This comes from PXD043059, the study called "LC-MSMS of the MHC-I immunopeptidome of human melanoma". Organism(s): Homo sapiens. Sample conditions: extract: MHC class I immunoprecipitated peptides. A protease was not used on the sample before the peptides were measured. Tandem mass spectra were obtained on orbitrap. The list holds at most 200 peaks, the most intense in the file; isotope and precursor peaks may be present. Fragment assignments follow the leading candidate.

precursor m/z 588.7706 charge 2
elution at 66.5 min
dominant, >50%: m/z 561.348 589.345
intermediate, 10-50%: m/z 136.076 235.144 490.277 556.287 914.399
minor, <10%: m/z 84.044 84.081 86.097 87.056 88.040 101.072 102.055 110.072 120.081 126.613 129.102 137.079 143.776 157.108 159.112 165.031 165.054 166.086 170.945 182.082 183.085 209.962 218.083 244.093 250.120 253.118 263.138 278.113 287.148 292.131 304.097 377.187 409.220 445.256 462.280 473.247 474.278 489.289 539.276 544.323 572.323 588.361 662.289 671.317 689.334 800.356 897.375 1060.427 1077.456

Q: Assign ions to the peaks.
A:
- 84.044: immonium E-H2O
- 87.056: immonium N
- 88.040: immonium D
- 102.055: immonium E
- 120.081: immonium F
- 136.076: immonium Y
- 137.079: immonium Y iso1
- 166.086: y1
- 235.144: a2
- 253.118: y2
- 263.138: b2
- 409.220: y3
- 556.287: y4
- 671.317: y5
- 800.356: y6
- 897.375: y7-NH3
- 914.399: y7
- 1060.427: y8-NH3
- 1077.456: y8

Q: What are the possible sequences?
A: VYNEDFRSF
Estimated confidence: almost certain, 99%
Other possibilities: none

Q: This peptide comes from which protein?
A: OTU domain-containing protein 7B (OTUD7B, Q6GQQ9), residues 142 to 150.

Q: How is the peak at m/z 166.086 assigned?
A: m/z 166.086 is y1: the last residue (F), charge 1+.

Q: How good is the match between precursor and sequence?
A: The deviation from the calculated m/z of 588.7696 is +1.6 ppm.